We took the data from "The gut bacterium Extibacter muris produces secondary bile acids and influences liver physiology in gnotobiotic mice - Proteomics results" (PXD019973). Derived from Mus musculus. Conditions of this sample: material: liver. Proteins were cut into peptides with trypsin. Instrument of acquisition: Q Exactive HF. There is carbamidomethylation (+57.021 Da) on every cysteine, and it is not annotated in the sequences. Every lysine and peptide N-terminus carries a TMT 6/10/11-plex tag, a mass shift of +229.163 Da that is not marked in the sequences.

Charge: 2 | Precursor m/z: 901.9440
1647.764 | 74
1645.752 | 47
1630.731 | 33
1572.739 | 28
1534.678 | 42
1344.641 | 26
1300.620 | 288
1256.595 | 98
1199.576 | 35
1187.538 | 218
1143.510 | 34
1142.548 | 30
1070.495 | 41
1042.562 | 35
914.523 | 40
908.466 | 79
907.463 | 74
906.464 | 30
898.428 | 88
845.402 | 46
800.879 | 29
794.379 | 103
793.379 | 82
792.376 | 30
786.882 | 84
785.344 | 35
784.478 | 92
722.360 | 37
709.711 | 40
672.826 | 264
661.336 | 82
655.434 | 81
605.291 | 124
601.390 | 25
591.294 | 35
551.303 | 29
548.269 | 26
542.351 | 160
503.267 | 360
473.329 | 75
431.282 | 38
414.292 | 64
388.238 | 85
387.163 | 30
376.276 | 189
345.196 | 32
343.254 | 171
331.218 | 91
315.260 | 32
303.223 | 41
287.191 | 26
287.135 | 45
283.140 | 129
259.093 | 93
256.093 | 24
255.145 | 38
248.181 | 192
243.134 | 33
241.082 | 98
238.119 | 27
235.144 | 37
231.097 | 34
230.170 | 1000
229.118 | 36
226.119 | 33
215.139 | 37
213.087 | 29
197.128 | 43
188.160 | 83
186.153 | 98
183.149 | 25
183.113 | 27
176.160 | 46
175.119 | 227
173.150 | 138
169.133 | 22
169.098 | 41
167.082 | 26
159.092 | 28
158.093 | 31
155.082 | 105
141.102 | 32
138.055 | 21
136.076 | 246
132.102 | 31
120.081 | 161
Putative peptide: TGDTGMLPANYVEAI + a sodium ion in place of a proton (+21.982 Da) (site open)
Estimated probability: 90%
Protein: LIM and SH3 domain protein 1 (Lasp1, Q61792) | Position in protein: 249-263 | Observed mass: 1801.873 Da
Peak labels: y1 = 132.102; immonium Y = 136.076; intact tag = 230.170; a1 = 303.223; b1 = 331.218; b2 = 388.238; b3 = 503.267; b5 = 661.336; b6 = 792.376; y8 = 898.428; y10 = 1142.548; y11 = 1199.576; y12 = 1300.620